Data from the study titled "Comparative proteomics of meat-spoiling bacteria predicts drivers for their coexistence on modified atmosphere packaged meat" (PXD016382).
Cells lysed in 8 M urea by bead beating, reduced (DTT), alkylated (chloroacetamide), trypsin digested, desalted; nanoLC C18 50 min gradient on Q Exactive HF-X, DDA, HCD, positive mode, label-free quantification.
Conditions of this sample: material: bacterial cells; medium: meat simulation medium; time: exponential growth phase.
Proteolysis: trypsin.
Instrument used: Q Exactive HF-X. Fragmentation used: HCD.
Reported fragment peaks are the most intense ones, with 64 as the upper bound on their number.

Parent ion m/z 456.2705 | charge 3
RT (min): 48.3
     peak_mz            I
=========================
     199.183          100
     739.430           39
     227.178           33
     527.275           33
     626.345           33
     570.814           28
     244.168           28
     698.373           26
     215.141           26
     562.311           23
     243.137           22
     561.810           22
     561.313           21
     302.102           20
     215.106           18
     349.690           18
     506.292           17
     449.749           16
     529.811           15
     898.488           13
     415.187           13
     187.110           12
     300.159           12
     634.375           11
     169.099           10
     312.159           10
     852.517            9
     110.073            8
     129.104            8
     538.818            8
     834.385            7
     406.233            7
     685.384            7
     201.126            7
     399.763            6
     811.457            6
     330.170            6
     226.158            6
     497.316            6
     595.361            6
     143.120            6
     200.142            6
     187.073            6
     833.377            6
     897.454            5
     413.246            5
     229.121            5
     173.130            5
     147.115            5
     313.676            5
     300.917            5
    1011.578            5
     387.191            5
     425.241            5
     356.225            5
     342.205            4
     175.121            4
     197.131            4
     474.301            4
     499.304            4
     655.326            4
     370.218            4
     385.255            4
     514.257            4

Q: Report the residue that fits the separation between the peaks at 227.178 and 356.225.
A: The residue matching the gap of 129.047 is glutamate (E), residue mass 129.043.

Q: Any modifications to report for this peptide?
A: Yes, oxidation on M9.

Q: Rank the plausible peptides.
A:
1. LLELSIHGM(+15.99)LPK (99%)

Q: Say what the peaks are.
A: 110.073 imm. H, 129.104 y1-H2O, 147.115 y1, 173.130 LS-CO internal, 199.183 a2, 201.126 LS internal, 215.141 LE-CO internal, 226.158 y2-H2O, 227.178 b2, 243.137 LE internal, 244.168 y2, 312.159 ELS-H2O internal, 330.170 ELS internal, 349.690 y6++, 356.225 b3, 406.233 y7++, 449.749 y8++, 497.316 y5-CH4SO, 506.292 y9++, 538.818 y10-CH4SO++, 561.313 y5, 561.810 y10-H2O++, 562.311 y10-H2O++ M+1, 570.814 y10++, 634.375 y6-CH4SO, 698.373 y6, 811.457 y7, 898.488 y8, 1011.578 y9
Looks chimeric with: VDADLIIVGAHSR (3+, m/z 455.93): 175.121 y1, 215.106 b2, 514.257 b5, 527.275 y5, 626.345 y6, 739.430 y7, 852.517 y8